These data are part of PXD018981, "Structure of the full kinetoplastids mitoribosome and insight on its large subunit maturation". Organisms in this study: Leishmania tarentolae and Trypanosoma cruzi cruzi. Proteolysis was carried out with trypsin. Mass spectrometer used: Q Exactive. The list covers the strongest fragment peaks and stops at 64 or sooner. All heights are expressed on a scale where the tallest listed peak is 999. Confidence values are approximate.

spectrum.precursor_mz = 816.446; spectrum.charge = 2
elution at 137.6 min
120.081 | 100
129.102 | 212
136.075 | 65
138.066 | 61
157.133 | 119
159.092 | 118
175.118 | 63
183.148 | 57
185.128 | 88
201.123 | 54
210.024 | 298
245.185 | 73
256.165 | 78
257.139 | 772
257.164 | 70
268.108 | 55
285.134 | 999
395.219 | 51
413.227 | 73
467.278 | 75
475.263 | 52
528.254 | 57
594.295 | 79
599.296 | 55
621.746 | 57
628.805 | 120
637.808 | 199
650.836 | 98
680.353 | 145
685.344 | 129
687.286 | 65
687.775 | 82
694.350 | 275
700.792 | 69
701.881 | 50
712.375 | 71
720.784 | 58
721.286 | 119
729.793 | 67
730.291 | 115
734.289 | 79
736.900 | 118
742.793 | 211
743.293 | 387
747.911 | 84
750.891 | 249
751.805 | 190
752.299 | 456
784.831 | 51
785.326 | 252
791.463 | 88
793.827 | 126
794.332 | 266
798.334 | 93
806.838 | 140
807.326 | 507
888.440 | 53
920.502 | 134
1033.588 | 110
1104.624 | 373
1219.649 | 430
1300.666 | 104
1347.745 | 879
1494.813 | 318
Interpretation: HFKDAIENPLSLLL + a sodium ion in place of a proton (+21.982 Da) (site open) - fairly high
Peak annotations: 120.081 -> Imm-F | 157.133 -> int AI-CO | 185.128 -> int AI | 201.123 -> int LS | 245.185 -> y2 | 257.139 -> a2 | 285.134 -> b2 | 395.219 -> b3-H2O | 413.227 -> b3 | 528.254 -> b4 | 594.295 -> b10 2+ | 599.296 -> b5 | 628.805 -> b11-H2O 2+ | 637.808 -> b11 2+ | 685.344 -> b12-H2O 2+ | 694.350 -> b12 2+ | 712.375 -> b6 | 747.911 -> y13 2+ | 750.891 -> b13 2+ | 920.502 -> y8 | 1033.588 -> y9 | 1104.624 -> y10 | 1219.649 -> y11 | 1347.745 -> y12 | 1494.813 -> y13